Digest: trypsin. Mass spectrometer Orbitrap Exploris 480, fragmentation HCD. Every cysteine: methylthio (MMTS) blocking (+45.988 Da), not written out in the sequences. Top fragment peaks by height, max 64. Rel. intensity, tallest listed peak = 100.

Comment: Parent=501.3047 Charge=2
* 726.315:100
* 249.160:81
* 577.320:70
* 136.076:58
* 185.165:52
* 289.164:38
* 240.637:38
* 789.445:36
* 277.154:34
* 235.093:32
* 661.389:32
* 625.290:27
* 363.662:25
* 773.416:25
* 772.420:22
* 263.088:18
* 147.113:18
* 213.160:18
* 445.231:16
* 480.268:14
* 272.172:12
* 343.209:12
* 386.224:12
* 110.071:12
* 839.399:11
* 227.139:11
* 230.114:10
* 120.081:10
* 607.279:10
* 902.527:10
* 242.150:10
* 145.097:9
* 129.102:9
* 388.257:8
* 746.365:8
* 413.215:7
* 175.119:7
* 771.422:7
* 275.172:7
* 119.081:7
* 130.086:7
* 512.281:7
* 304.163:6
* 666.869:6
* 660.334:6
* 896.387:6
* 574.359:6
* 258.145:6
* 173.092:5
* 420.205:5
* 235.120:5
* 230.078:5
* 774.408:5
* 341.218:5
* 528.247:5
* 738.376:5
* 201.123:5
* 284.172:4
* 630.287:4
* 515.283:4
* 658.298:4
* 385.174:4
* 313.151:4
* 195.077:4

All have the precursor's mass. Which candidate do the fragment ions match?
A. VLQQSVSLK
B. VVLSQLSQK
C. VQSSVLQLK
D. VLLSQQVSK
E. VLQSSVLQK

(E)
Matches (b and y ions) = 6 for A, 3 for B, 3 for C, 4 for D and 10 for E.

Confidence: 99%
Peak labels: 129.102 (y1-18); 130.086 (y1-17); 147.113 (y1); 185.165 (a2); 213.160 (b2); 258.145 (y2-17); 275.172 (y2); 341.218 (b3); 386.224 (y7-18^2); 388.257 (y3); 515.283 (b5); 574.359 (y5); 661.389 (y6); 772.420 (y7-17); 789.445 (y7); 902.527 (y8)
Likely co-fragmented peptide: YICPHAPR [z=2] - 175.119 (y1); 272.172 (y2); 277.154 (b2); 343.209 (y3); 480.268 (y4); 577.320 (y5); 726.315 (y6); 839.399 (y7)